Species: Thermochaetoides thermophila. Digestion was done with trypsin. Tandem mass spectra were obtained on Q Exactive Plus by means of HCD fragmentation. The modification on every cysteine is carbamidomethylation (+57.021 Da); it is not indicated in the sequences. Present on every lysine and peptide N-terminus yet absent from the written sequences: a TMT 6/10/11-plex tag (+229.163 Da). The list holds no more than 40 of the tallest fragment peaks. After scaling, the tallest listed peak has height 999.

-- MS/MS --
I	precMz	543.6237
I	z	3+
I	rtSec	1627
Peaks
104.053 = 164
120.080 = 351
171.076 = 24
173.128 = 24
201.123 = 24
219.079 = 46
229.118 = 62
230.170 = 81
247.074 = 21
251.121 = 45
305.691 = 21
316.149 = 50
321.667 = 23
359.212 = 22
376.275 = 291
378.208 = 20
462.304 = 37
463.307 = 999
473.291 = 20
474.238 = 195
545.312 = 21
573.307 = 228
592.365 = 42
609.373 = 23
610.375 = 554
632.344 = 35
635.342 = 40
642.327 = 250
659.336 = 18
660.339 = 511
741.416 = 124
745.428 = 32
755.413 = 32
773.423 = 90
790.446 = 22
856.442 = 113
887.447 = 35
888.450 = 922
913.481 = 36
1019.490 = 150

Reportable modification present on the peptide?
The answer is no.

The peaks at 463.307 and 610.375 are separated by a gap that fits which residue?
Taking the difference yields 147.068, in agreement with phenylalanine (F), residue mass 147.068.

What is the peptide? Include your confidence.
EDVSIDMFSK
Confidence: confident, 99%

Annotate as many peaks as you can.
M immonium 104.05; F immonium 120.08; internal-SI-CO 173.13; internal-SI 201.12; internal-DM-CO 219.08; internal-ID 229.12; tag ion 230.17; internal-DM 247.07; y3²⁺ 305.69; internal-SID 316.15; b1 359.21; y1 376.28; y2 463.31; b2 474.24; a3 545.31; b3 573.31; y3-H2O 592.37; y3 610.38; a4 632.34; b4-H2O 642.33; b4 660.34; y4 741.42; a5 745.43; b5-H2O 755.41; b5 773.42; y5 856.44; b6 888.45; b7 1019.49

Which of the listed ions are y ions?
y1, y2, y3, y4 and y5.